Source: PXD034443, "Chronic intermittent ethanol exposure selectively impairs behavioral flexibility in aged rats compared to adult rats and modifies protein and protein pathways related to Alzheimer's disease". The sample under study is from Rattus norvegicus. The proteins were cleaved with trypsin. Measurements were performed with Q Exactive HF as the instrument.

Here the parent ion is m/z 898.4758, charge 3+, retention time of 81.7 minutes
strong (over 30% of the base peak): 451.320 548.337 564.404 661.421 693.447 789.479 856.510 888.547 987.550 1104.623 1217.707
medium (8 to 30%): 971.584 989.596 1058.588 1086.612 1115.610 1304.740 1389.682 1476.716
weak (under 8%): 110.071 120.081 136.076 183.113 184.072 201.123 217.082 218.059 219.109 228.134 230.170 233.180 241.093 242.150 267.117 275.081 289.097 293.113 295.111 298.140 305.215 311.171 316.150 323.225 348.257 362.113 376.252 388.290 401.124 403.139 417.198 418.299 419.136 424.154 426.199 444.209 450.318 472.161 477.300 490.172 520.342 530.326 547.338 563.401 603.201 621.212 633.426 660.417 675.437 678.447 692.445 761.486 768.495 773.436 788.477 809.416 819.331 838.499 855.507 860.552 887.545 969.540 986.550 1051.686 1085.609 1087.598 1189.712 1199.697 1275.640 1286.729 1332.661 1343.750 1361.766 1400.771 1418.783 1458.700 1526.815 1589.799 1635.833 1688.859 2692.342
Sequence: (+304.21)-ATAIQVTDISGGC(+57.02)GAMYEIK(+304.21) (almost certain, 99%)
PTMs: a TMTpro tag on the N-terminus, carbamidomethylation on C13 and a TMTpro tag on K20; Molecular formula: C104[13C]14H195N25[15N]4O37S2; Calculated mass: 2692.4061 Da; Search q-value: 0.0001; Stretches of unproven order: none
Fragment ions:
136.08  imm. Y
183.11  internal VT-H2O
201.12  internal VT
217.08  internal TD
218.06  internal GC(+57.02)
228.13  internal QV
242.15  internal IQ
267.12  internal MY-CO
275.08  internal GGC(+57.02)
289.10  internal C(+57.02)GA
293.11  internal YE
295.11  internal MY
298.14  internal VTD-H2O
305.22  tag ion
316.15  internal VTD
348.26  a1
362.11  internal SGGC(+57.02)
376.25  b1
417.20  internal TDIS
424.15  internal MYE
444.21  internal QVTD
451.32  y1
477.30  b2
520.34  a3
530.33  b3-H2O
548.34  b3
564.40  y2
633.43  a4
661.42  b4
675.44  y3-H2O
693.45  y3
761.49  a5
789.48  b5
838.50  y4-H2O
856.51  y4
860.55  a6
888.55  b6
969.54  y5-H2O
971.58  b7-H2O
987.55  y5
989.60  b7
1058.59  y6
1086.61  b8-H2O
1087.60  b8-NH3
1104.62  b8
1115.61  y7
1189.71  a9
1199.70  b9-H2O
1217.71  b9
1275.64  y8
1286.73  b10-H2O
1304.74  b10
1332.66  y9
1343.75  b11-H2O
1361.77  b11
1389.68  y10
1400.77  b12-H2O
1418.78  b12
1458.70  y11-H2O
1476.72  y11
1589.80  y12
1635.83  b14
1688.86  b15-H2O